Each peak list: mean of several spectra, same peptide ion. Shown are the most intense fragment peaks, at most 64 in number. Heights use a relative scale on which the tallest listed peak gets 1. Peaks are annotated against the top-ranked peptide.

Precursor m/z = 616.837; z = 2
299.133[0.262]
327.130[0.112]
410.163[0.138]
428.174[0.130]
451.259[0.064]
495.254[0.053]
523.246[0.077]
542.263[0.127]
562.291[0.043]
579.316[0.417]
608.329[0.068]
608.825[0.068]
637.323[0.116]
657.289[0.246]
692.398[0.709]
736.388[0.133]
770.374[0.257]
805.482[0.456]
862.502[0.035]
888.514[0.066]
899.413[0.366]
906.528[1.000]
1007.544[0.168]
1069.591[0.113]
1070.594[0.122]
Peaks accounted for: 451.26 y3; 579.32 y4; 692.40 y5; 805.48 y6; 906.53 y7; 1069.59 y8; 327.13 b2; 428.17 b3; 562.29 y4-NH3; 888.51 y7-H2O; 410.16 b3-H2O; 523.25 b4-H2O; 299.13 a2; 1070.59 y8 M+1
Best hit: YYTIIQLYR
Probability correct: 99%
Mods: none
Monoisotopic mass: 1231.6601 Da
Bond coverage: 6 of 8
Order not shown by the fragments: L7-R9

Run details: Sample from Zea mays. The technique used to fragment the peptides was CID.